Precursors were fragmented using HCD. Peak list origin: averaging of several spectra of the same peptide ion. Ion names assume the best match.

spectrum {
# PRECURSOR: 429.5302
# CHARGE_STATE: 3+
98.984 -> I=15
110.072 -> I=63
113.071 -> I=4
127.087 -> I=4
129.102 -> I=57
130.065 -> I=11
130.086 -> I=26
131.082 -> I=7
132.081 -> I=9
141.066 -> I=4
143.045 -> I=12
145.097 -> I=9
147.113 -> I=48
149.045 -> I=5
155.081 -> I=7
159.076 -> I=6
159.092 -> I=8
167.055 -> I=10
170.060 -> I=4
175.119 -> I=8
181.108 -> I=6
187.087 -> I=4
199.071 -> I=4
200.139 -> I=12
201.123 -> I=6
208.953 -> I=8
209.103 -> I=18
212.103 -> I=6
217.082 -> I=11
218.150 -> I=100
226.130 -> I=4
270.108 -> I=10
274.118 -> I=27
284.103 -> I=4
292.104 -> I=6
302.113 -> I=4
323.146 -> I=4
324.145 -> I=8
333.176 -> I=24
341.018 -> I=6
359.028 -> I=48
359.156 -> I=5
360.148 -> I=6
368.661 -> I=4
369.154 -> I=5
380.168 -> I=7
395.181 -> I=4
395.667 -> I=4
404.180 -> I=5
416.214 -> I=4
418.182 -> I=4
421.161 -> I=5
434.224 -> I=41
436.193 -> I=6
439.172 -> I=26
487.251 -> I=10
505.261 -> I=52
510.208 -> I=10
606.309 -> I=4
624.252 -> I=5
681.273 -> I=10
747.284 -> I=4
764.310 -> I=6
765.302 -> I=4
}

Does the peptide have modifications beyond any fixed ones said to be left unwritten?
The answer is no.

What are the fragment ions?
imm(H)	110.072
y1-H2O	129.102
y1-NH3	130.086
internal GT-CO	131.082
internal GT-H2O	141.066
y1	147.113
internal GT	159.076
imm(W)	159.092
internal TD-H2O	199.071
y2-H2O	200.139
y2-NH3	201.123
y4-NH3++	209.103
internal TD	217.082
y2	218.150
a2	274.118
b2-H2O	284.103
b2	302.113
internal HAN	323.146
internal WH	324.145
y3	333.176
internal ATDA	359.156
internal HANG	380.168
internal WHA	395.181
y4-H2O	416.214
b8-H2O++	418.182
b3-H2O	421.161
y4	434.224
b3	439.172
y5-H2O	487.251
y5	505.261
b4	510.208
y6	606.309
b5	624.252
b6	681.273
b7-H2O	764.310
b7-NH3	765.302

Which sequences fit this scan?
DWHANGTATDAK (99%)

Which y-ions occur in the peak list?
y1, y2, y3, y4, y5 and y6.

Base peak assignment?
Ion y2 is the peak at m/z 218.150: the last 2 residues (AK), charge 1+.

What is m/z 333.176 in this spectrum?
That's y3 at m/z 333.176, in other words the last 3 residues (DAK), charge 1+.

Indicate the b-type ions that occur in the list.
b2, b3, b4, b5 and b6.